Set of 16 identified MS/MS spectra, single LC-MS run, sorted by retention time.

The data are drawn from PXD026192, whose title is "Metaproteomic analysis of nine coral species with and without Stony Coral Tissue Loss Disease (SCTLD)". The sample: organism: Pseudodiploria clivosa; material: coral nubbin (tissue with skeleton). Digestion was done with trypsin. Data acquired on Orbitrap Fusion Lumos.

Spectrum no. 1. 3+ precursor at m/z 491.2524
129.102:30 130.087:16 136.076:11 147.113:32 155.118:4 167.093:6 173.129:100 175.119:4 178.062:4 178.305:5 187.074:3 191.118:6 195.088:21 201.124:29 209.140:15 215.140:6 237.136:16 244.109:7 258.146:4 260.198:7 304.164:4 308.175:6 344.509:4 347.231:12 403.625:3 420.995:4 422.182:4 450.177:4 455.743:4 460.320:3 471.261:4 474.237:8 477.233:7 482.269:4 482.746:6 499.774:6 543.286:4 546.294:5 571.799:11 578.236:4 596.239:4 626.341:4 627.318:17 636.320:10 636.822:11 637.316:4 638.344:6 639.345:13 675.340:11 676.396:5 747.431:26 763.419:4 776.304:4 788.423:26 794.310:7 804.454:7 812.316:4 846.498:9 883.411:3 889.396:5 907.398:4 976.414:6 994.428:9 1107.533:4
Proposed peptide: TVEGSGHQESISIK
Match confidence: near certain, 99%
Alternatives: none
Fragment annotation:
129.102 y(1)-18
130.087 y(1)-17
147.113 y(1)
167.093 internal-GH-28
173.129 a(2)
187.074 internal-EG
195.088 internal-GH
201.124 b(2)
260.198 y(2)
347.231 y(3)
460.320 y(4)
471.261 y(8)(2+)
499.774 y(9)(2+)
543.286 y(10)(2+)
571.799 y(11)(2+)
627.318 y(12)-18(2+)
636.320 y(12)(2+)
636.822 y(12)(2+)+i
676.396 y(6)
804.454 y(7)
907.398 b(9)-18
994.428 b(10)-18
1107.533 b(11)-18

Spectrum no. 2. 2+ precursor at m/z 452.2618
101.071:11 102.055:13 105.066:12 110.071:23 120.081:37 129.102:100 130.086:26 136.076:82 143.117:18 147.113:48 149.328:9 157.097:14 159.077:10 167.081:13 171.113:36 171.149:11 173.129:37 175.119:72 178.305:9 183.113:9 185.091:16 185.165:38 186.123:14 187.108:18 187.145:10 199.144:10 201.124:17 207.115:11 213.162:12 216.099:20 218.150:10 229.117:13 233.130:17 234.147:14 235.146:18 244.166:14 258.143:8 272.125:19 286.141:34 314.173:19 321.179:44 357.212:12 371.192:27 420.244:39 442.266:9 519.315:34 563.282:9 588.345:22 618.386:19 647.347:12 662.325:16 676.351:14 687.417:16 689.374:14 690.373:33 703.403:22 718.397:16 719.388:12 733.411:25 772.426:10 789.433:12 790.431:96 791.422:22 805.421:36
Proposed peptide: LGDVVVSSK
Match confidence: near certain, 99%
Alternatives: none
Fragment annotation:
129.102 y(1)-18
130.086 y(1)-17
143.117 a(2)
147.113 y(1)
171.113 b(2)
234.147 y(2)
258.143 a(3)
272.125 internal-GDV
286.141 b(3)
314.173 internal-DVV
321.179 y(3)
371.192 internal-GDVV
420.244 y(4)
519.315 y(5)
618.386 y(6)
733.411 y(7)
772.426 y(8)-18
790.431 y(8)

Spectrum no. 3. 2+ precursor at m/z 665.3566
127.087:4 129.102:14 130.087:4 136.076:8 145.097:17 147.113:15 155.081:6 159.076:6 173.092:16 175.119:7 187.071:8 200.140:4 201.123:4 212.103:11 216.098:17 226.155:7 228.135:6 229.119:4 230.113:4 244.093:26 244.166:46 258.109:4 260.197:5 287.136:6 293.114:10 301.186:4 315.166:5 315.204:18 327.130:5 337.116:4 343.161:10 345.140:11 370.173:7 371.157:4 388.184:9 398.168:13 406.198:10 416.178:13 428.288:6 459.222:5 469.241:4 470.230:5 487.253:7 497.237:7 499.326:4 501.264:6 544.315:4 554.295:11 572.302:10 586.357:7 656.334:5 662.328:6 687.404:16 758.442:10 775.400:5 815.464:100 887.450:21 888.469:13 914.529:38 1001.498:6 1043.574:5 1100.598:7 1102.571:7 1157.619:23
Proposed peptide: ATGGEVGATSALAPK
Match confidence: near certain, 99%
Alternatives: none
Fragment annotation:
129.102 y(1)-18
130.087 y(1)-17
145.097 a(2)
147.113 y(1)
155.081 b(2)-18
159.076 internal-TG
173.092 b(2)
187.071 internal-GE
201.123 internal-EV-28
212.103 b(3)-18
216.098 internal-TGG
226.155 y(2)-18
228.135 internal-VGA
229.119 internal-EV
230.113 b(3)
244.093 internal-GGE
244.166 y(2)
287.136 b(4)
315.204 y(3)
343.161 internal-GGEV
345.140 internal-TGGE
388.184 a(5)
398.168 b(5)-18
416.178 b(5)
428.288 y(4)
497.237 b(6)-18
499.326 y(5)
586.357 y(6)
687.404 y(7)
758.442 y(8)
815.464 y(9)
914.529 y(10)
1043.574 y(11)
1100.598 y(12)
1157.619 y(13)

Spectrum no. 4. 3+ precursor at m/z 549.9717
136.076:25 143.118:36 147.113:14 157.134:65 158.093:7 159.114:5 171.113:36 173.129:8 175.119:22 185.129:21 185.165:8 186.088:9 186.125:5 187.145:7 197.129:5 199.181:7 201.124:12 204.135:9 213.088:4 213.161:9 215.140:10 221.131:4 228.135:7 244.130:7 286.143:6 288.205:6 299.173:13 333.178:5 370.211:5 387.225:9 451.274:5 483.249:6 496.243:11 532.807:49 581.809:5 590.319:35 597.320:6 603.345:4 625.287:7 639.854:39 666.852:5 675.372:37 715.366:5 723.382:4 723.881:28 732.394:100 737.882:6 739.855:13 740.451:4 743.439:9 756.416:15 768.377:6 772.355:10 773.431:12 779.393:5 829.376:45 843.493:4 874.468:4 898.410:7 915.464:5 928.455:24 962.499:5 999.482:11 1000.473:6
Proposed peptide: AINAVDYKPTRPFR
Match confidence: near certain, 99%
Alternatives: none
Fragment annotation:
136.076 immonium Y
143.118 internal-AV-28
157.134 a(2)
158.093 y(1)-17
171.113 internal-AV
175.119 y(1)
185.129 b(2)
186.088 internal-NA
228.135 internal-IN
286.143 internal-AVD
299.173 b(3)
370.211 b(4)
387.225 y(6)(2+)
451.274 y(7)(2+)
532.807 y(8)(2+)
581.809 y(9)-17(2+)
590.319 y(9)(2+)
639.854 y(10)(2+)
675.372 y(11)(2+)
723.382 y(12)-18(2+)
723.881 y(12)-17(2+)
732.394 y(12)(2+)
756.416 y(6)-17

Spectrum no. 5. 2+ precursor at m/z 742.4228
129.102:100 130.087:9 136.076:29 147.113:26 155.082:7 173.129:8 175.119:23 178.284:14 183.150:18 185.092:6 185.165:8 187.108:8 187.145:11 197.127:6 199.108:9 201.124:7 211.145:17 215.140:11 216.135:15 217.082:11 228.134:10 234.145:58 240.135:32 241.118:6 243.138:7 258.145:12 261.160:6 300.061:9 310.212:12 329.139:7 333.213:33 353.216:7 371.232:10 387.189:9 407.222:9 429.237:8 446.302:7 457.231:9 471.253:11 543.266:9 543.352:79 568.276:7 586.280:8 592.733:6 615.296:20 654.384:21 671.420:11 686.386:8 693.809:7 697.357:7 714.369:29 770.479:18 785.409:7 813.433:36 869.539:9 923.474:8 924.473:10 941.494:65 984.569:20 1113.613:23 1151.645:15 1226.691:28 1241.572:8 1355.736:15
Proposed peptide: KELEDVVQPIVSK
Match confidence: near certain, 99%
Alternatives: none
Fragment annotation:
129.102 y(1)-18
130.087 y(1)-17
147.113 y(1)
183.150 internal-PI-28
187.108 internal-VS
211.145 internal-PI
216.135 y(2)-18
228.134 internal-VQ
234.145 y(2)
240.135 b(2)-18
241.118 b(2)-17
258.145 b(2)
310.212 internal-PIV
333.213 y(3)
353.216 b(3)-18
371.232 b(3)
407.222 b(7)(2+)
446.302 y(4)
457.231 internal-LEDV
471.253 b(8)(2+)
543.352 y(5)
615.296 b(5)
654.384 y(6)-17
671.420 y(6)
714.369 b(6)
770.479 y(7)
813.433 b(7)
869.539 y(8)
923.474 b(8)-18
924.473 b(8)-17
941.494 b(8)
984.569 y(9)
1113.613 y(10)
1151.645 b(10)
1226.691 y(11)
1355.736 y(12)

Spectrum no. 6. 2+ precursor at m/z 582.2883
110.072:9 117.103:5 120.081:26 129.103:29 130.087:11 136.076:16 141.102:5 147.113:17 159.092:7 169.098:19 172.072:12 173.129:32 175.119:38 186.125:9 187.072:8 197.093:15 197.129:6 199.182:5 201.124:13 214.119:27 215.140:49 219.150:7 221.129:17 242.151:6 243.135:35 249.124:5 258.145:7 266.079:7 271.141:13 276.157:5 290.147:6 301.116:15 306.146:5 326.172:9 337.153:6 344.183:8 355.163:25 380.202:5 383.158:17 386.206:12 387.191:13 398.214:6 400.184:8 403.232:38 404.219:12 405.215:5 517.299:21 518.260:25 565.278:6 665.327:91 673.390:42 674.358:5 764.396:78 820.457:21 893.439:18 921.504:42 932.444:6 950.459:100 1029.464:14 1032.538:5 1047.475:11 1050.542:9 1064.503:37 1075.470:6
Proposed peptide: VNGEVFDLDR
Match confidence: near certain, 99%
Alternatives: none
Fragment annotation:
120.081 immonium F
172.072 internal-NG
175.119 y(1)
186.125 a(2)
187.072 internal-GE
197.093 b(2)-17
214.119 b(2)
271.141 b(3)
290.147 y(2)
301.116 internal-NGE
383.158 b(4)-17
386.206 y(3)-17
400.184 b(4)
403.232 y(3)
518.260 y(4)
665.327 y(5)
764.396 y(6)
893.439 y(7)
932.444 y(8)-18
950.459 y(8)
1047.475 y(9)-17
1064.503 y(9)

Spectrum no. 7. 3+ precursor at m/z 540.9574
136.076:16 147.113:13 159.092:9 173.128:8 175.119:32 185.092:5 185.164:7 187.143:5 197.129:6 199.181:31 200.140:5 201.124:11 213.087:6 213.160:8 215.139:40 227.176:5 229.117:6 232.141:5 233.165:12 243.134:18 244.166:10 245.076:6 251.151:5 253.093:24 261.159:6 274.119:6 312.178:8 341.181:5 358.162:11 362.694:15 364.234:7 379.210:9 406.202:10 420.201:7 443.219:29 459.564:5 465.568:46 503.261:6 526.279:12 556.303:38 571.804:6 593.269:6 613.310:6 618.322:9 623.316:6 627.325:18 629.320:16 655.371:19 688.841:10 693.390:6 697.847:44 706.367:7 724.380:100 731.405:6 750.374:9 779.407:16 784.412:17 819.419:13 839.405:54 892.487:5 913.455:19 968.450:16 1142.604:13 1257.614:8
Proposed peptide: LIHDTKEEVLMHR
Match confidence: near certain, 99%
Alternatives: none
Fragment annotation:
175.119 y(1)
199.181 a(2)
227.176 b(2)
312.178 y(2)
358.162 internal-EEV
364.234 b(3)
443.219 y(3)
465.568 y(11)(3+)
503.261 y(12)(3+)
556.303 y(4)
571.804 y(9)(2+)
629.320 y(10)(2+)
655.371 y(5)
688.841 y(11)-18(2+)
697.847 y(11)(2+)
784.412 y(6)
913.455 y(7)
1142.604 y(9)
1257.614 y(10)

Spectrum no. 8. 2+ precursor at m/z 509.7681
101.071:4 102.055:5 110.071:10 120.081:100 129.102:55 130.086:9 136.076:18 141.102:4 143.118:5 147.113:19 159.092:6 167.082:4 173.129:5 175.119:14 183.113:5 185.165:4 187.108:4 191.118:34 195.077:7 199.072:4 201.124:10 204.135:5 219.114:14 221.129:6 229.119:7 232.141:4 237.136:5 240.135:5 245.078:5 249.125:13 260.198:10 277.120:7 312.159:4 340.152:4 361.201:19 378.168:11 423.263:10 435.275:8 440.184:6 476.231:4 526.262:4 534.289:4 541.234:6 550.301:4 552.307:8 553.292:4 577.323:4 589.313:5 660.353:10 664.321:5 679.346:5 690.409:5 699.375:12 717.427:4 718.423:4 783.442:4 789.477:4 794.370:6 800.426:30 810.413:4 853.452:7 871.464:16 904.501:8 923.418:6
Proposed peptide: FATFEYLK
Match confidence: near certain, 99%
Alternatives: none
Fragment annotation:
102.055 immonium E
120.081 immonium F
129.102 y(1)-18
130.086 y(1)-17
136.076 immonium Y
147.113 y(1)
191.118 a(2)
219.114 b(2)
221.129 internal-TF-28
249.125 internal-TF
260.198 y(2)
277.120 internal-FE
378.168 internal-TFE
423.263 y(3)
440.184 internal-FEY
541.234 internal-TFEY
552.307 y(4)
699.375 y(5)
800.426 y(6)
853.452 y(7)-18
871.464 y(7)

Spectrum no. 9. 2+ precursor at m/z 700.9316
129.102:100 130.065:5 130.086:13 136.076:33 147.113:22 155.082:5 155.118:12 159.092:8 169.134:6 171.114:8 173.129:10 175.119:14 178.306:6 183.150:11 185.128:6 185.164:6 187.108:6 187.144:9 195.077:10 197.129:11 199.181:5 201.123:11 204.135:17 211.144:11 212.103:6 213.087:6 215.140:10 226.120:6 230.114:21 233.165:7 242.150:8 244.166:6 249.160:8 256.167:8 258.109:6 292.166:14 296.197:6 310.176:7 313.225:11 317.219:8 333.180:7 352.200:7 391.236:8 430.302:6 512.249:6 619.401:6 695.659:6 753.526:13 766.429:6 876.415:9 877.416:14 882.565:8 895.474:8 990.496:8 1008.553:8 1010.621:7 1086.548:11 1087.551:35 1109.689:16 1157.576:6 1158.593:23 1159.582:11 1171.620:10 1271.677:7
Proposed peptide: YKVQEPILLLGK
Match confidence: near certain, 99%
Alternatives: none
Fragment annotation:
129.102 y(1)-18
130.086 y(1)-17
136.076 immonium Y
147.113 y(1)
187.108 y(2)-17
204.135 y(2)
292.166 b(2)
317.219 y(3)
391.236 b(3)
430.302 y(4)
619.401 y(11)(2+)
753.526 y(7)
882.565 y(8)
1010.621 y(9)
1109.689 y(10)

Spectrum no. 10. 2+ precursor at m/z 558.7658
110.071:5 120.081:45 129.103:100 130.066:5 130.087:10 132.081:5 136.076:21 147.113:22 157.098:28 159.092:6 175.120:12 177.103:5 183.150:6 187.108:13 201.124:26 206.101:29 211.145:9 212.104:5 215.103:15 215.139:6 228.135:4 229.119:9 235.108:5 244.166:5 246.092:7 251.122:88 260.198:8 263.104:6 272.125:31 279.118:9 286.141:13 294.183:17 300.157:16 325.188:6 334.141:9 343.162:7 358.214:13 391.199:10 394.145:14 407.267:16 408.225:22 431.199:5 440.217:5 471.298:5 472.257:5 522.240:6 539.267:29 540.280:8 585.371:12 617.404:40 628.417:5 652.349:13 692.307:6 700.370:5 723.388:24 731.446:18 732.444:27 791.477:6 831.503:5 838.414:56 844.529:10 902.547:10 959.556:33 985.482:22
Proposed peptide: MFDAIMNFK
Match confidence: near certain, 99%
Alternatives: none
Fragment annotation:
120.081 immonium F
129.103 y(1)-18
130.087 y(1)-17
147.113 y(1)
251.122 a(2)
279.118 b(2)
294.183 y(2)
300.157 internal-DAI
334.141 internal-FDA
391.199 y(3)-17
394.145 b(3)
408.225 y(3)
431.199 internal-DAIM
522.240 y(4)-17
539.267 y(4)
652.349 y(5)
723.388 y(6)
838.414 y(7)
985.482 y(8)

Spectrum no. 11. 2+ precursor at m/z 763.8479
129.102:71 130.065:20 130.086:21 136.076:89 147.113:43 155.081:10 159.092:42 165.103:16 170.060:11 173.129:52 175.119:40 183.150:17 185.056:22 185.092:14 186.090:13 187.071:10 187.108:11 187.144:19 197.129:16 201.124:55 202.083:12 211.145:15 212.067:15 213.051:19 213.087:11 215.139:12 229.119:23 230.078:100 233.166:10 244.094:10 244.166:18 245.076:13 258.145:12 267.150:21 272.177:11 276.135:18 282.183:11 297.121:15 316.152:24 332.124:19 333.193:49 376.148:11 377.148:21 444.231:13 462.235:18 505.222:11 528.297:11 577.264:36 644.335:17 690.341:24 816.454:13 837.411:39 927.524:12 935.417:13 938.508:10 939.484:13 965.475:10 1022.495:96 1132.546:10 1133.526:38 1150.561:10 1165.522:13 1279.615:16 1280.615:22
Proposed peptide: DNFQGQFLDEWK
Match confidence: near certain, 99%
Alternatives: none
Fragment annotation:
129.102 y(1)-18
130.086 y(1)-17
147.113 y(1)
159.092 immonium W
201.124 internal-LD-28
202.083 a(2)
212.067 b(2)-18
213.051 b(2)-17
229.119 internal-LD
230.078 b(2)
245.076 internal-DE
276.135 internal-FQ
333.193 y(2)
377.148 b(3)
462.235 y(3)
577.264 y(4)
690.341 y(5)
837.411 y(6)
965.475 y(7)
1022.495 y(8)
1132.546 y(9)-18
1133.526 y(9)-17
1150.561 y(9)
1279.615 y(10)-18
1280.615 y(10)-18+i

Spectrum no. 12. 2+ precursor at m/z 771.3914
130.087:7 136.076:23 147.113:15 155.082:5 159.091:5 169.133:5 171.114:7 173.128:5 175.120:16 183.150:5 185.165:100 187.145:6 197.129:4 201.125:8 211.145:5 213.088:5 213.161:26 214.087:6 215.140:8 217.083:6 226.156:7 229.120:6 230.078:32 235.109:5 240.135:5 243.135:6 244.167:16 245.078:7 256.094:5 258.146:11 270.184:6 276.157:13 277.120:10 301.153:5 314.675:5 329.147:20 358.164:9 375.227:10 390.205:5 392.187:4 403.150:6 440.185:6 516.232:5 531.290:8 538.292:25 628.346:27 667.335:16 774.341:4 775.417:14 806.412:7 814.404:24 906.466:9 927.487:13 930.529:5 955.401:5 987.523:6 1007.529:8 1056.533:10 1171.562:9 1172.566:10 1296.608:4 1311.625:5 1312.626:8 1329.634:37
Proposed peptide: VLGTDELFEYVEK
Match confidence: near certain, 99%
Alternatives: none
Fragment annotation:
130.087 y(1)-17
136.076 immonium Y
147.113 y(1)
171.114 internal-LG
185.165 a(2)
201.125 internal-VE-28
213.161 b(2)
215.140 internal-EL-28
217.083 internal-TD
229.120 internal-VE
243.135 internal-EL
245.078 internal-DE
258.146 y(2)-18
270.184 b(3)
276.157 y(2)
277.120 internal-FE
358.164 internal-DEL
375.227 y(3)
390.205 internal-ELF
392.187 internal-EYV
403.150 internal-GTDE
440.185 internal-FEY
538.292 y(4)
667.335 y(5)
814.404 y(6)
927.487 y(7)
1056.533 y(8)
1171.562 y(9)
1172.566 y(9)+i
1311.625 y(11)-18
1312.626 y(11)-18+i
1329.634 y(11)

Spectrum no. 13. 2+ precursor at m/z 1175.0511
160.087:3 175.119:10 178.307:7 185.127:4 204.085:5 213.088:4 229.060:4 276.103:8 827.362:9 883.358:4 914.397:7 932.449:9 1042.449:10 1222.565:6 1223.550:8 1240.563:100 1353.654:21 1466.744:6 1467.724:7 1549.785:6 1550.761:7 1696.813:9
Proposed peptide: LAM(ox)QEFM(ox)LLPTGASSFSEAMR
Match confidence: very likely, 90%
Alternatives: none
Fragment annotation:
175.119 y(1)
185.127 b(2)
827.362 y(7)
883.358 b(7)
914.397 y(8)
932.449 b(8)-64
1042.449 y(10)
1222.565 y(12)-18
1223.550 y(12)-17
1240.563 y(12)
1353.654 y(13)
1466.744 y(14)
1696.813 y(16)-64

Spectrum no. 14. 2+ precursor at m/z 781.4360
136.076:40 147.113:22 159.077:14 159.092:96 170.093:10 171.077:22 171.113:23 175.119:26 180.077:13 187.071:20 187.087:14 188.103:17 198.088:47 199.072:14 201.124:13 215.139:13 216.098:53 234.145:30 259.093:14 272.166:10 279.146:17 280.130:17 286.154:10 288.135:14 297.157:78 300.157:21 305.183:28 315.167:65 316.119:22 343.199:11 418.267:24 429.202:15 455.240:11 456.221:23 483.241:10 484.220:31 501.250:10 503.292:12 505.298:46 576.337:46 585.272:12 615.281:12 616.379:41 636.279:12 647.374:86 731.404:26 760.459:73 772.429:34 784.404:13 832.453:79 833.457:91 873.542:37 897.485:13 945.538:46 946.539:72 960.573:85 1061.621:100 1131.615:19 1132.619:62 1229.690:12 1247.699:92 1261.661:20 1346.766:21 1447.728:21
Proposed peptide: QSVWTSLIAASIASK
Match confidence: near certain, 99%
Alternatives: none
Fragment annotation:
147.113 y(1)
159.077 internal-AS
159.092 immonium W
188.103 a(2)
198.088 b(2)-18
199.072 b(2)-17
201.124 internal-SL
216.098 b(2)
234.145 y(2)
286.154 internal-VW
288.135 internal-WT
297.157 b(3)-18
305.183 y(3)
315.167 b(3)
343.199 internal-IAAS
418.267 y(4)
483.241 b(4)-18
484.220 b(4)-17
501.250 b(4)
505.298 y(5)
576.337 y(6)
585.272 b(5)-17
647.374 y(7)
760.459 y(8)
772.429 precursor-18(2+)
784.404 b(7)-18
873.542 y(9)
897.485 b(8)-18
960.573 y(10)
1061.621 y(11)
1229.690 y(12)-18
1247.699 y(12)
1346.766 y(13)

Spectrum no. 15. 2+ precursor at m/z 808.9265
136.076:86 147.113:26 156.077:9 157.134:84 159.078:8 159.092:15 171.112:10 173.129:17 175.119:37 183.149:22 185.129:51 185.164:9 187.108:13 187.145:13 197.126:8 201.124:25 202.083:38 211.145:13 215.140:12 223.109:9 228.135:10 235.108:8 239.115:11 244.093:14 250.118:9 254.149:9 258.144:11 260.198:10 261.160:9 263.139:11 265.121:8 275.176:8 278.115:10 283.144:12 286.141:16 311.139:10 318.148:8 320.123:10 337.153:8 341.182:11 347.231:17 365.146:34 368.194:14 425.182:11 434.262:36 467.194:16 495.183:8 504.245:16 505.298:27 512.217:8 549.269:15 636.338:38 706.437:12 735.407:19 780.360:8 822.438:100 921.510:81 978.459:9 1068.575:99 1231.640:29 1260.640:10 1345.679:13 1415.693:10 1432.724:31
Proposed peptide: AISNYFVSVMASSLK
Match confidence: near certain, 99%
Alternatives: none
Fragment annotation:
136.076 immonium Y
147.113 y(1)
157.134 a(2)
159.078 internal-AS
173.129 internal-IS-28
185.129 b(2)
187.108 internal-VS
201.124 internal-IS
202.083 internal-SN
250.118 internal-NY-28
254.149 b(3)-18
260.198 y(2)
278.115 internal-NY
283.144 internal-YF-28
311.139 internal-YF
318.148 internal-SVM
347.231 y(3)
365.146 internal-SNY
368.194 b(4)-18
425.182 internal-NYF
434.262 y(4)
505.298 y(5)
512.217 internal-SNYF
549.269 b(5)
636.338 y(6)
735.407 y(7)
822.438 y(8)
921.510 y(9)
1068.575 y(10)
1231.640 y(11)
1345.679 y(12)
1415.693 y(13)-17
1432.724 y(13)

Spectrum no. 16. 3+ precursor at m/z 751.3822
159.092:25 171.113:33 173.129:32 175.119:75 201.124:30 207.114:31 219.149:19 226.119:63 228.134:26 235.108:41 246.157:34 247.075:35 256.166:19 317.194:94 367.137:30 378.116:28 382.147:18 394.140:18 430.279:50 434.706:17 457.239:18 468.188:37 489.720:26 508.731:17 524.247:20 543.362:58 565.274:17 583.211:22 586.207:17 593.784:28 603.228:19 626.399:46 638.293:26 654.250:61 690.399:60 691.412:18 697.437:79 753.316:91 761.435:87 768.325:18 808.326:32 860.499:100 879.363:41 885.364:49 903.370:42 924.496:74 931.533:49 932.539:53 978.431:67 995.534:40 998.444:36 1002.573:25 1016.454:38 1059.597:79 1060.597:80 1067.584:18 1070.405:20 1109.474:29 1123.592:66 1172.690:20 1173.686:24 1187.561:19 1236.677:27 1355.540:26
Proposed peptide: AAINSDEDSILGAAYAM(ox)LIAAR
Match confidence: near certain, 99%
Alternatives: none
Fragment annotation:
175.119 y(1)
246.157 y(2)
256.166 b(3)
317.194 y(3)
382.147 internal-YAM(ox)
430.279 y(4)
457.239 b(5)
543.362 y(5)
626.399 y(6)-64
690.399 y(6)
697.437 y(7)-64
761.435 y(7)
860.499 y(8)-64
885.364 b(9)-18
903.370 b(9)
924.496 y(8)
931.533 y(9)-64
932.539 y(9)-64+i
995.534 y(9)
998.444 b(10)-18
1002.573 y(10)-64
1016.454 b(10)
1059.597 y(11)-64
1060.597 y(11)-64+i
1123.592 y(11)
1236.677 y(12)